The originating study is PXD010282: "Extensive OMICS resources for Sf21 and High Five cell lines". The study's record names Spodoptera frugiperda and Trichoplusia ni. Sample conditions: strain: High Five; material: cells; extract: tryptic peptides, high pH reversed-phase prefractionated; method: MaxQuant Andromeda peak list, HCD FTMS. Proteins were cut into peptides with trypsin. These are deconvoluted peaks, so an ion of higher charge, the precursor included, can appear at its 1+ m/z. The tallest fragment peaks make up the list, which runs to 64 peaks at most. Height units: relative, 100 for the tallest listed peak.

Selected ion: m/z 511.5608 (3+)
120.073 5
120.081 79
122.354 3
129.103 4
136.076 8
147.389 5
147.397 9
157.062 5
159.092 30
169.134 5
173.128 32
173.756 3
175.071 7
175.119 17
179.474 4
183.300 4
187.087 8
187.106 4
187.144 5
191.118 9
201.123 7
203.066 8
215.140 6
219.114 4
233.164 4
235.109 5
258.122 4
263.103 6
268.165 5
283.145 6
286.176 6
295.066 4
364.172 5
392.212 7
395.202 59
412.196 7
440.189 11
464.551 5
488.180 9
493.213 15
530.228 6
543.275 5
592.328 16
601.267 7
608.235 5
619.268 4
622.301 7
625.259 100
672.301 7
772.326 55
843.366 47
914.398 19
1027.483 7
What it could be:
1. SDMATLAAFDN(deam)GYR (confidence 98%)
Modifications: deamidation on N11; Formula: C65H97N17O24S; Monoisotopic mass: 1531.6613 Da; Matched intensity: 68%; Bonds covered: 8 of 13; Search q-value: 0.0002; Protein match: Uncharacterized protein LOC113500244 (LOC113500244, A0A7E5W8D7); Measured neutral mass: 1531.661 Da
Peak labels:
120.08	F immonium
136.08	Y immonium
175.07	a2
175.12	y1
187.14	internal TL-CO
191.12	internal AF-CO
203.07	b2
215.14	internal TL
219.11	internal AF
235.11	internal FD-CO
263.10	internal FD
268.17	internal ATL-H2O
286.18	internal ATL
395.20	y3
488.18	b5-H2O
601.27	b6-H2O
608.24	y5-NH3
619.27	b6
625.26	y5
672.30	b7-H2O
772.33	y6
843.37	y7
914.40	y8
1027.48	y9